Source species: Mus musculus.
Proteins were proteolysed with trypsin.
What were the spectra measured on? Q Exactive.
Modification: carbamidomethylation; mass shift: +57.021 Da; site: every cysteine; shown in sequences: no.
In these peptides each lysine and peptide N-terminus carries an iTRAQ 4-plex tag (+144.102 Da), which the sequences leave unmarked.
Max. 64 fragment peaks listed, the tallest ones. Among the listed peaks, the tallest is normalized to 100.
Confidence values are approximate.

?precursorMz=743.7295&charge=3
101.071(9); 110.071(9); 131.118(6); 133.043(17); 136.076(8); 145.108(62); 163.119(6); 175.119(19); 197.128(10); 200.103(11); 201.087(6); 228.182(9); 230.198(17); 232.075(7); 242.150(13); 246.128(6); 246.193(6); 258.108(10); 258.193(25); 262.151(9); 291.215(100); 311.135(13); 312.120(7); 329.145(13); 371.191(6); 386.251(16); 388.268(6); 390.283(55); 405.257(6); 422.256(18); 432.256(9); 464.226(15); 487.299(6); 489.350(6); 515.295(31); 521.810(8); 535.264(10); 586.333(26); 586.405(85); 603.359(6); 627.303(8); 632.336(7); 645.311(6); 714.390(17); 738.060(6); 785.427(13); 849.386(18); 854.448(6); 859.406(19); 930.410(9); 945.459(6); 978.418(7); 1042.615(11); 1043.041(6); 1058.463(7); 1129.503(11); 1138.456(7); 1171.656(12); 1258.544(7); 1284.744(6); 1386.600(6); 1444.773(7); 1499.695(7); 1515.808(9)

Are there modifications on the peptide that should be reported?
No modification to report.

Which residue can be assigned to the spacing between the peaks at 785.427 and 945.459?
Observed difference: 160.032. Matching residue: cysteine (C) with carbamidomethylation. Residue mass: 160.031.

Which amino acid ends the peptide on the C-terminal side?
Lysine (K).

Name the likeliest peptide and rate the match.
LQEAQACIEANRDPVVK
ID confidence: 90%

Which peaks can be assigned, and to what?
101.071 imm(Q), 133.043 imm(C(cam)), 145.108 whole tag, 197.128 int PV, 200.103 int AQ, 201.087 int EA, 230.198 a1, 232.075 int AC, 258.108 int QE, 258.193 b1, 291.215 y1, 311.135 int QEA-H2O, 329.145 int QEA, 386.251 b2, 390.283 y2, 487.299 a3, 489.350 y3, 515.295 b3, 521.810 y8^2+, 586.333 b4, 586.405 y4, 714.390 b5, 738.060 prec-NH3^3+, 785.427 b6, 945.459 b7, 1042.615 y8, 1171.656 y9, 1284.744 y10, 1444.773 y11, 1515.808 y12

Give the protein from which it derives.
Outer dynein arm-docking complex subunit 2 (Odad2, B2RY50), residues 119 to 135.

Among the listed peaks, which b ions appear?
b1, b2, b3, b4, b5, b6 and b7.